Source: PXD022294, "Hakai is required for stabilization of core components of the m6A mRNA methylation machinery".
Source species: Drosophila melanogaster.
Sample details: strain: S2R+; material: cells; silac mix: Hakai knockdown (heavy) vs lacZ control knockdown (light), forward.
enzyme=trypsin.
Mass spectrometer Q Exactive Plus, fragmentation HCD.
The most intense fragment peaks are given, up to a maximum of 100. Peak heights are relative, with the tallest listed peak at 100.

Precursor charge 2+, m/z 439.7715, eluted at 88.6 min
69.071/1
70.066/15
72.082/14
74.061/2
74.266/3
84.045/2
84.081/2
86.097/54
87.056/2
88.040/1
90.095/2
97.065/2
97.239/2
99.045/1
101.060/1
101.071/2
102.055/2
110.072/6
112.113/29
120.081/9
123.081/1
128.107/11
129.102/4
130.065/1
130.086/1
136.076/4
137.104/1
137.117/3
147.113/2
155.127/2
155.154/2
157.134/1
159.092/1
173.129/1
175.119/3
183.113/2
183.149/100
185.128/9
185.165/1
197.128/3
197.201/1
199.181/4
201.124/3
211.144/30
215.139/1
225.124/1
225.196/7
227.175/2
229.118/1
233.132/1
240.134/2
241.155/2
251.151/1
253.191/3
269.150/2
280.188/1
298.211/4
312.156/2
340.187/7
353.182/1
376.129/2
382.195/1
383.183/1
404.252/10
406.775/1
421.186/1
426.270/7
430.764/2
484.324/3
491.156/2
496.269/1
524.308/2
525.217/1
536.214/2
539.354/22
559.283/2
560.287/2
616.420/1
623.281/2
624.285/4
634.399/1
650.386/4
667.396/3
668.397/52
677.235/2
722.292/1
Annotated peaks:
185.128,y1
426.270,y3
539.354,y4
668.397,y5
211.144,b2
340.187,b3
650.386,y5-H2O
183.149,a2
430.764,parent-H2O++
199.181,int LL-CO
227.175,int LL
70.066,imm P
84.045,imm E-H2O
86.097,imm L/I
101.071,imm Q
102.055,imm E
Possible identities:
  LPELLQR[+10.0083] (confidence 0.85)
  other (confidence 0.15)
Chemical formula: C33[13C]6H69N7[15N]4O11 | Theoretical neutral mass: 877.5261 Da | Error: +2.7 ppm | Matched intensity: 60% | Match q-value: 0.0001 | Measured neutral mass: 877.528 Da